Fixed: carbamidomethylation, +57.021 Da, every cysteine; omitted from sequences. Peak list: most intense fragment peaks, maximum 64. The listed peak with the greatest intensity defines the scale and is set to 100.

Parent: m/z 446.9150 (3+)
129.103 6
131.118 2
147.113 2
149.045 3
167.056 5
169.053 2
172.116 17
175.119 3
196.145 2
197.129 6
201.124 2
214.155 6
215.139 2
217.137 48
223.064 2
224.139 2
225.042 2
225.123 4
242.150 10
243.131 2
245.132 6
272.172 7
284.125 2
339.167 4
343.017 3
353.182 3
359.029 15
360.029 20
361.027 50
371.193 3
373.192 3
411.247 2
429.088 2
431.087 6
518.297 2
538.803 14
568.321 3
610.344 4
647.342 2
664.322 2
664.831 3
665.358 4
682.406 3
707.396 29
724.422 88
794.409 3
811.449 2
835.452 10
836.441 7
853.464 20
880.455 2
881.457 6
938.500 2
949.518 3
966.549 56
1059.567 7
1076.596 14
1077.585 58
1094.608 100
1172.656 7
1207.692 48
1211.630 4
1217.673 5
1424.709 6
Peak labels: 175.119 y1 | 272.172 y2 | 724.422 y6 | 853.464 y7 | 966.549 y8 | 1094.608 y9 | 1207.692 y10 | 245.132 b2 | 373.192 b3 | 411.247 y3-NH3 | 610.344 y5-NH3 | 707.396 y6-NH3 | 835.452 y7-H2O | 836.441 y7-NH3 | 949.518 y8-NH3 | 1076.596 y9-H2O | 1077.585 y9-NH3 | 538.803 y9-H2O 2+ | 217.137 a2 | 214.155 int(LQ-CO) | 242.150 int(LQ) | 353.182 int(QLE-H2O) | 371.193 int(QLE)
Candidate sequences:
1. MLQLEPAQRPR (0.99)
Modified residues: none
Theoretical neutral mass: 1337.7238 Da
Backbone bonds with an ion: 7 of 10
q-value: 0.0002
Neutral mass: 1337.723 Da

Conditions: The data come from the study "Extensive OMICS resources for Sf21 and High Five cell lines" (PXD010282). The study covers Spodoptera frugiperda and Trichoplusia ni. Sample conditions: strain: High Five; material: cells; extract: tryptic peptides, high pH reversed-phase prefractionated; method: MaxQuant Andromeda peak list, HCD FTMS. Cleaved with trypsin. The software merged each recognised isotope cluster into one peak at charge 1.